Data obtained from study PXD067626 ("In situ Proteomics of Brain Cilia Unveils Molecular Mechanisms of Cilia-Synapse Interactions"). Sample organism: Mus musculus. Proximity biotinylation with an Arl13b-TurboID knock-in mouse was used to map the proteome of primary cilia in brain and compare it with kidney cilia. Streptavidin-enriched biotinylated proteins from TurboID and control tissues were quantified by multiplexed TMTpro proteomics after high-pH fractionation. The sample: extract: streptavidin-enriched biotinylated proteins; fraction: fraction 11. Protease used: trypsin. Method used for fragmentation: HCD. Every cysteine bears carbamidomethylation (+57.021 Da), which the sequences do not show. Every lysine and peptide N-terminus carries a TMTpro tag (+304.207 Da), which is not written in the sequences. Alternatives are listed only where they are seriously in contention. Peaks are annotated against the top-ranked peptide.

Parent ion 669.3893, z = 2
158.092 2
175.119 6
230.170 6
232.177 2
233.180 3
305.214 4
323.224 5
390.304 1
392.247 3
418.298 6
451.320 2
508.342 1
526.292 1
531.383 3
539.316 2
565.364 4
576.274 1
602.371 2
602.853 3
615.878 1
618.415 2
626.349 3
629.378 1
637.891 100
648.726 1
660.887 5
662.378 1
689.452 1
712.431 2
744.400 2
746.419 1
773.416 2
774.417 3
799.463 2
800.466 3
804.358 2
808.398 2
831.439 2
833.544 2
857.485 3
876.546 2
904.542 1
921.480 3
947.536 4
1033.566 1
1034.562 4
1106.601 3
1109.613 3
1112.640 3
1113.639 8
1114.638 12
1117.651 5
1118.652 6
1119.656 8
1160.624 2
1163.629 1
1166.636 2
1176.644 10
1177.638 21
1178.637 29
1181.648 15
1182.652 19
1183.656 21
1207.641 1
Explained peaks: 451.32 is y1 +K, 508.34 is y2 +G, 565.36 is y3 +G, 712.43 is y4 +F, 799.46 is y5 +S, 392.25 is b1 +S, 539.32 is b2 +F, 626.35 is b3 +S, 773.42 is b4 +F, 305.21 is intact tag
Likeliest peptide: SFSFGGK (0.80); alternatively something else (0.20)
Measured neutral mass: 1336.764 Da